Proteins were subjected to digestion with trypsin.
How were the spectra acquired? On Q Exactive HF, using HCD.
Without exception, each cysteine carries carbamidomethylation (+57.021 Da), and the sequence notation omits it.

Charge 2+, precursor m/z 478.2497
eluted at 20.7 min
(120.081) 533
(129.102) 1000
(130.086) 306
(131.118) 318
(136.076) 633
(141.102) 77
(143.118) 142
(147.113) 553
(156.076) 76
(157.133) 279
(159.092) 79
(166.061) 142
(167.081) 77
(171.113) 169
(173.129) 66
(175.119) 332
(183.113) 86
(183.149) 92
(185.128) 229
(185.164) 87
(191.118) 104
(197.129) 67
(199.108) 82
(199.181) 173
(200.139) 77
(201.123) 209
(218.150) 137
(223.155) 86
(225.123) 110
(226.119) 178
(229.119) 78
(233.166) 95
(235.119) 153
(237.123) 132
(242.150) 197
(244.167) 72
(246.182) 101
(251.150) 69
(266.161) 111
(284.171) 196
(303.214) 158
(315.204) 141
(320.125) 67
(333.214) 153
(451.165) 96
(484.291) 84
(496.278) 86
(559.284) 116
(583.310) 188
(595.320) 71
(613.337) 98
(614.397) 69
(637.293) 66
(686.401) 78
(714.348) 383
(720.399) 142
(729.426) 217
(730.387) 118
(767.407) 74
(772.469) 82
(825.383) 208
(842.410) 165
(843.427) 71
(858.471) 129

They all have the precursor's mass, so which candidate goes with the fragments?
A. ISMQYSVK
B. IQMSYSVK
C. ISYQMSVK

B; IQMSYSVK. b and y ions matched to peaks: 6 for A, 8 for B and 5 for C.

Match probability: 99%
Peaks accounted for:
147.11 y1+
246.18 y2+
333.21 y3+
496.28 y4+
583.31 y5+
714.35 y6+
842.41 y7+
242.15 b2+
129.10 y1-H2O+
130.09 y1-NH3+
315.20 y3-H2O+
825.38 y7-NH3+
225.12 b2-NH3+
136.08 immonium Y